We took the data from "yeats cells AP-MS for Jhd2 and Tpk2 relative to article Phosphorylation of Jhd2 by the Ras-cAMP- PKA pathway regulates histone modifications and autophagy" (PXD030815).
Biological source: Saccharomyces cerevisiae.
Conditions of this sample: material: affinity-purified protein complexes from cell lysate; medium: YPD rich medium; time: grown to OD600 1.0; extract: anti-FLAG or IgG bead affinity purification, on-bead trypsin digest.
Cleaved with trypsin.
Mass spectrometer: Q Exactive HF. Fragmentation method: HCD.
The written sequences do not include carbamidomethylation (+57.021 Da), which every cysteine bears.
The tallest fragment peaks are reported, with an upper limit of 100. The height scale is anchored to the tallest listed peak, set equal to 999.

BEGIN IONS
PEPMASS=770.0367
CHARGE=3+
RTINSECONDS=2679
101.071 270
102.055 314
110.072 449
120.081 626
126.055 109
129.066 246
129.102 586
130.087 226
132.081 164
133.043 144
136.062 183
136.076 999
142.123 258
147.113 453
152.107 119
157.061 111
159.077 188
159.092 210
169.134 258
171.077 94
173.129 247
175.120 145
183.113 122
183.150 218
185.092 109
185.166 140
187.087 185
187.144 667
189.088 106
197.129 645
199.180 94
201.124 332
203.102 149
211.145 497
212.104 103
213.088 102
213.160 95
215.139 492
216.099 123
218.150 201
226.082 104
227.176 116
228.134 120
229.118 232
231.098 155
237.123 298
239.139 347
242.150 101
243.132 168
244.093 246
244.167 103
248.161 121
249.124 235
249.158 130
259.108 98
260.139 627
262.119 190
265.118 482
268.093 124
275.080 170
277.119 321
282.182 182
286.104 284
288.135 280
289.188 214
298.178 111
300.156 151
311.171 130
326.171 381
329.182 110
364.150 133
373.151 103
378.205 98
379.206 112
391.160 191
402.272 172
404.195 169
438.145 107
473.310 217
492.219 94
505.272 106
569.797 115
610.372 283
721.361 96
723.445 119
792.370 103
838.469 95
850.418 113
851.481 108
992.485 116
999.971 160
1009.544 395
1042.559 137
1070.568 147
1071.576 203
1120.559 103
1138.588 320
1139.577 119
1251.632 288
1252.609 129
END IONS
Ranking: {"LTEFENCYLEGNDIHALAAK": 0.99}
Mods: only the fixed ones
Molecular formula: C101H154N26O34S
Calculated monoisotopic mass: 2307.0841 Da
Error: +1.8 ppm
Intensity explained: 41%
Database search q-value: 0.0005
Peak labels:
ion	m/z
Imm-Y	136.08
a2	187.14
b2-H2O	197.13
Imm-F	120.08
y1-H2O	129.10
b2	215.14
y1	147.11
Imm-H	110.07
y10	1009.54
b3-H2O	326.17
y2-NH3	201.12
y11	1138.59
Imm-E	102.06
y6	610.37
y1-NH3	130.09
y5	473.31
y3	289.19
y2	218.15
internal FEN	391.16
y4	402.27
internal LEG	300.16
Imm-C(cam)	133.04
y7	723.45
y11++	569.80
internal NCY	438.15
y10++	505.27
internal FEN-H2O	373.15